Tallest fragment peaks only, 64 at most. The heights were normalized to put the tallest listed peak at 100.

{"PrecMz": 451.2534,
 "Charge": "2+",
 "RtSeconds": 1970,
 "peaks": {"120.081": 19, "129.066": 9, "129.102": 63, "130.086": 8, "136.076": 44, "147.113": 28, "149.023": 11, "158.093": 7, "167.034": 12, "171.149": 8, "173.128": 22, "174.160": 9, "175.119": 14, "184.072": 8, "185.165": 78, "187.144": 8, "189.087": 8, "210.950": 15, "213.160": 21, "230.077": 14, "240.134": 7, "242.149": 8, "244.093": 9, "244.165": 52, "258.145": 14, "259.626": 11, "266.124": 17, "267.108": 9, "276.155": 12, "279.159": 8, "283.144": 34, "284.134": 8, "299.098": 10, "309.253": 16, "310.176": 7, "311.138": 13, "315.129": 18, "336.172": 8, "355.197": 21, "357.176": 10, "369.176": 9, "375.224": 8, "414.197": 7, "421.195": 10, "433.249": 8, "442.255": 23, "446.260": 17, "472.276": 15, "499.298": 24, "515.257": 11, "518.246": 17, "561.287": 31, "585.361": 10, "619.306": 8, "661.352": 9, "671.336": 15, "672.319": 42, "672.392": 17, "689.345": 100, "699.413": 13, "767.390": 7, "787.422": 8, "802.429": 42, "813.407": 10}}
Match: VLQDAVEK (confidence 0.99)
Molecular formula: C39H68N10O14
Explained intensity: 45%
Bonds covered: 7 of 7
From protein: 2-dehydropantolactone reductase (CAALFM_C306860CA, Q5ADM5)
Peak annotations: 129.102 is y1-18, 130.086 is y1-17, 147.113 is y1, 185.165 is a2, 213.160 is b2, 258.145 is y2-18, 276.155 is y2, 315.129 is internal QDA, 336.172 is y6-18(2+), 357.176 is internal LQD, 375.224 is y3, 414.197 is internal QDAV, 446.260 is y4, 561.287 is y5, 671.336 is y6-18, 672.319 is y6-17, 689.345 is y6, 802.429 is y7

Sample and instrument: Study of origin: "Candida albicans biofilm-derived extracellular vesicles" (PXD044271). Taxonomy: Candida albicans. Digest: trypsin. Measured on Q Exactive HF.